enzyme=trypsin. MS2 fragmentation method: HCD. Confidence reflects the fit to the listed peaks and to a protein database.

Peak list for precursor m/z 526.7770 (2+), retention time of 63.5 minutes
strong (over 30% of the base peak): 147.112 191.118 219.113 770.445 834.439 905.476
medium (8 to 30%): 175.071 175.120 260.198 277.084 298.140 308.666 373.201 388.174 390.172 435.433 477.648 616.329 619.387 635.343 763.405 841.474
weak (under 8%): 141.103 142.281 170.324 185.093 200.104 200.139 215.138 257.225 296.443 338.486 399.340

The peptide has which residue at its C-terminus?
K, that is, lysine.

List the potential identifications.
FAAQM(ox)ELVK (prob. 99%)

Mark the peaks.
y1+	147.112
y5+	635.343
y6+	763.405
y7+	834.439
y8+	905.476
b2+	219.113
y6-H2O++	373.201
y7-CH4SO+	770.445
y8-CH4SO+	841.474
a2+	191.118
int(AQ)	200.104
int(M(ox)E)	277.084
int(M(ox)EL)	390.172

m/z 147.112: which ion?
m/z 147.112 = y1+; the last residue (K), charge 1+.

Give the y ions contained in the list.
y1, y5, y6, y7 and y8.

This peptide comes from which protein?
Transporter (B9G79_14060, A0A1Z3NAW0, Bdellovibrio bacteriovorus), residues 401 to 409.